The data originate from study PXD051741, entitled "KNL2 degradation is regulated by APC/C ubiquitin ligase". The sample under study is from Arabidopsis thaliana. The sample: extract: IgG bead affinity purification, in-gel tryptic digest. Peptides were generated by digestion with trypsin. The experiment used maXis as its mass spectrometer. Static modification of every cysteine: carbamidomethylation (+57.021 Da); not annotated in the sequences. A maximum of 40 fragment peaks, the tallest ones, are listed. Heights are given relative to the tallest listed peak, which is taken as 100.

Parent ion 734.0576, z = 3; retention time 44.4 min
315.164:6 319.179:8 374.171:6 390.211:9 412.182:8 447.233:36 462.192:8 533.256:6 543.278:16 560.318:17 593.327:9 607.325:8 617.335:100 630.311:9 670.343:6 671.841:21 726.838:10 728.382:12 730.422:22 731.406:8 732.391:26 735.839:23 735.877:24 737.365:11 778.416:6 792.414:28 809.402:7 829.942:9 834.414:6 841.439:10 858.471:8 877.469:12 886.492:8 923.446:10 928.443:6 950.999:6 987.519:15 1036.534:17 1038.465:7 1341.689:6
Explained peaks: y7 (617.335), y5 (447.233), b14(2+) (792.414), b13(2+) (735.877), y8 (730.422), b12(2+) (671.841), y6 (560.318), b5 (543.278), y10 (987.519), precursor-NH3(3+) (728.382), b16(2+) (877.469), y9-NH3 (841.439), b6 (630.311), y4 (390.211), b11(2+) (607.325), b4-H2O (412.182), y3 (319.179), y9 (858.471)
Interpretation: GDKEISKDQVLEQLGLGASGR - high
Calculated monoisotopic mass: 2199.1495 Da; Mass error: +0.7 ppm; Bonds covered: 10 of 20; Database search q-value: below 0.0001; Measured neutral mass: 2199.151 Da; Order taken from the database: G1-I5, K7-L11, S19-R21